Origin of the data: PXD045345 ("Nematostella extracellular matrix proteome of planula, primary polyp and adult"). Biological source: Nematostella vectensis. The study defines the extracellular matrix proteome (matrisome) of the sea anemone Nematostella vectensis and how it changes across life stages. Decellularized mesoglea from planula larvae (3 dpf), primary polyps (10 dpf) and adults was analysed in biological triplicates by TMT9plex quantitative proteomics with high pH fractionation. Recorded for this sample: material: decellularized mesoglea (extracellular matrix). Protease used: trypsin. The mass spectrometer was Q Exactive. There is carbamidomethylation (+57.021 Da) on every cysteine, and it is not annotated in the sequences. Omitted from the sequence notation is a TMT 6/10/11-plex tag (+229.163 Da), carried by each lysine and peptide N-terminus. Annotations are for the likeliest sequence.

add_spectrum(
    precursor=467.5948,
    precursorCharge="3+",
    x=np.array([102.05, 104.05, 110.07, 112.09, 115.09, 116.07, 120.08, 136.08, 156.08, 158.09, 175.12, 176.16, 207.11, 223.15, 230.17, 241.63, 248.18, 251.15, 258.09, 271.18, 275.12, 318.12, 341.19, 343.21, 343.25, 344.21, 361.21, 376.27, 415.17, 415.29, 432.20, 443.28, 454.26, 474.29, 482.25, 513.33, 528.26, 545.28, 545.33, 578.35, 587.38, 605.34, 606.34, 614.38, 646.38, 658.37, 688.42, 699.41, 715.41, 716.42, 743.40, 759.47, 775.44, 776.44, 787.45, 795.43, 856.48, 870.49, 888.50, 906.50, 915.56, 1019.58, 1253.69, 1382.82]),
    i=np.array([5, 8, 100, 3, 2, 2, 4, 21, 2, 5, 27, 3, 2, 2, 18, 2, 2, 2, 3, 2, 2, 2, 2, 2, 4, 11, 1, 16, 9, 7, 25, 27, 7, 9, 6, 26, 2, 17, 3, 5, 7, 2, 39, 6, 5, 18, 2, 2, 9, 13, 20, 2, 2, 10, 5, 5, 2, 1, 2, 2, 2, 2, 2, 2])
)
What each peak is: immonium H at 110.07 | immonium R-NH3 at 112.09 | immonium Y at 136.08 | y(1)-NH3 at 158.09 | y(1) at 175.12 | internal-HL-CO at 223.15 | whole tag at 230.17 | internal-HL at 251.15 | internal-PC at 258.09 | y(2)-NH3 at 318.12 | b(1) at 344.21 | y(3)-NH3 at 415.17 | a(2) at 415.29 | y(3) at 432.20 | b(2) at 443.28 | y(4)-NH3 at 528.26 | y(4) at 545.28 | a(3) at 578.35 | b(3) at 606.34 | y(5) at 658.37 | a(4) at 715.41 | b(4) at 743.40 | y(6) at 795.43 | b(5) at 856.48
ID: NVYHLLPCR
Confidence: confident
Modified residues: only the fixed ones
Elemental formula: C60[13C]4H102N17[15N]O15S
Error: +2.0 ppm
Matched intensity: 68%
Backbone bonds with an ion: 7 of 8
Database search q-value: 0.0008
Neutral mass: 1399.763 Da
Order not shown by the fragments: P7-C8